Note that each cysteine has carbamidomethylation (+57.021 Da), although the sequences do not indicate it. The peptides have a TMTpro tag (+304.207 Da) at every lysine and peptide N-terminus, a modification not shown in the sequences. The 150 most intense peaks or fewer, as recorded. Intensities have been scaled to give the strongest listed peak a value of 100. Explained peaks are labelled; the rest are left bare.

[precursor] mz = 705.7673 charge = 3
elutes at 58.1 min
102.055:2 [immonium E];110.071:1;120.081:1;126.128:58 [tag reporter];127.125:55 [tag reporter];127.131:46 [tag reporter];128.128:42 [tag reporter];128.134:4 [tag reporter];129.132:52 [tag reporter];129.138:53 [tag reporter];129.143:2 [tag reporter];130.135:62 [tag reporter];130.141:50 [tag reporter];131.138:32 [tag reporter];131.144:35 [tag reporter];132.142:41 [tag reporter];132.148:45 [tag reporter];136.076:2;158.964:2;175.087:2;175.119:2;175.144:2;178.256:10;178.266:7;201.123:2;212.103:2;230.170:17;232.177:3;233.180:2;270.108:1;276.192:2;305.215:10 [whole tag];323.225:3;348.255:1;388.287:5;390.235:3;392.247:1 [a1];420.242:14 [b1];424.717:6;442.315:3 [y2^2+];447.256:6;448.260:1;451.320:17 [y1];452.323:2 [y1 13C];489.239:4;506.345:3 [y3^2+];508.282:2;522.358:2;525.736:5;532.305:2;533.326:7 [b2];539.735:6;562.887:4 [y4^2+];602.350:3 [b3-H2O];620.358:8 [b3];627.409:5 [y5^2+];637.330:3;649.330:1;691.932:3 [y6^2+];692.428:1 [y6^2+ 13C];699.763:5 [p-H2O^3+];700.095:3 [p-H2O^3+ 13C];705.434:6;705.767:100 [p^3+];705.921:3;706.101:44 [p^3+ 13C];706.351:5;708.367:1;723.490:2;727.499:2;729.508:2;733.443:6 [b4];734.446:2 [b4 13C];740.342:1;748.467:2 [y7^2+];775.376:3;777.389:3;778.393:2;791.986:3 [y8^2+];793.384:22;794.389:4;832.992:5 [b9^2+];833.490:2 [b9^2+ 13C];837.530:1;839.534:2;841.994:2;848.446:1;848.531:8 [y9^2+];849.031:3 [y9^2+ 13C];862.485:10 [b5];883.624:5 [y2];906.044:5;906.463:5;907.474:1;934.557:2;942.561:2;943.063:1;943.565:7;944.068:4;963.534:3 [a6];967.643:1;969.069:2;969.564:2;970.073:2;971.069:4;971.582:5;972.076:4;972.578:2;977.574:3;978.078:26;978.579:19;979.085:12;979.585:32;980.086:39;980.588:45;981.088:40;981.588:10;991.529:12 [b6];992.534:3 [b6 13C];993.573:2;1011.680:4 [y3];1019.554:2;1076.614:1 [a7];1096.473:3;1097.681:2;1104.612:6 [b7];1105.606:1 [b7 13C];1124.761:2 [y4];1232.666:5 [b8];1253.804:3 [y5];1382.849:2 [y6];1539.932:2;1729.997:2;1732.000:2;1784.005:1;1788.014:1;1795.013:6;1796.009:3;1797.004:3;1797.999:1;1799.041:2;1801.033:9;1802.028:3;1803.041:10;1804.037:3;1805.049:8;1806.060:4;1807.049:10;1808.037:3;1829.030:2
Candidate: DLSLEEIQKK
How sure: 0.99
PTMs: only the fixed ones; Molecular formula: C76[13C]21H166N16[15N]6O28; Precursor error: +1.5 ppm; Intensity explained: 63%; Bonds covered: 9 of 9; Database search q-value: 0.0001

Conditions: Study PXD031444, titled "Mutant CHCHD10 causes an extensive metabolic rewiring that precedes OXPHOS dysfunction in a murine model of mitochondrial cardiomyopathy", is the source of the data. The sample was sourced from Mus musculus. Sample conditions: material: heart. Digested with trypsin. The mass spectrometer used was Orbitrap Fusion Lumos, with HCD as the fragmentation method.